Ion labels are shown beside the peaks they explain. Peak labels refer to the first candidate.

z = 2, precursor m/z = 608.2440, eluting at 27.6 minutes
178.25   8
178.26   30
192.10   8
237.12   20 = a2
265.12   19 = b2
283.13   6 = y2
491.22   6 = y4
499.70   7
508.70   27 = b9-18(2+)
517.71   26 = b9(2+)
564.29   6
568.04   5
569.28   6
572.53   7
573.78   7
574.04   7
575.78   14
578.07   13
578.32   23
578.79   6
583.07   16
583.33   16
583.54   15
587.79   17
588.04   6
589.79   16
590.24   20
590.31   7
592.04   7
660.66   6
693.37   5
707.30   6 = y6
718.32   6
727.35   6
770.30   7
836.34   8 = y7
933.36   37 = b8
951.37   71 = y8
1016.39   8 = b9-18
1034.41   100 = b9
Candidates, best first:
- YTDESEHATY, 99%
Calculated monoisotopic mass: 1214.4728 Da
Intensity explained: 53%
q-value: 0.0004
Protein match: Anoctamin-3 (ANO3, Q9BYT9)
Protein positions: 112-121
Stretches of unproven order: Y1-T2, S5-E6, H7-A8

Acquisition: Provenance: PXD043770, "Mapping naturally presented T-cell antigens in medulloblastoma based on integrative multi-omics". Species: Homo sapiens. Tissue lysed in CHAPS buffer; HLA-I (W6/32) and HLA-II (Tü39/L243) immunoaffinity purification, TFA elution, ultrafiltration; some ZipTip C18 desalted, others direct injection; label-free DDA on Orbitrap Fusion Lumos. Recorded for this sample: material: brain tumor tissue; clinical group: medulloblastoma; extract: HLA class I immunoprecipitation (W6/32). The peptides were measured without protease digestion. These are CID spectra acquired on Orbitrap Fusion Lumos.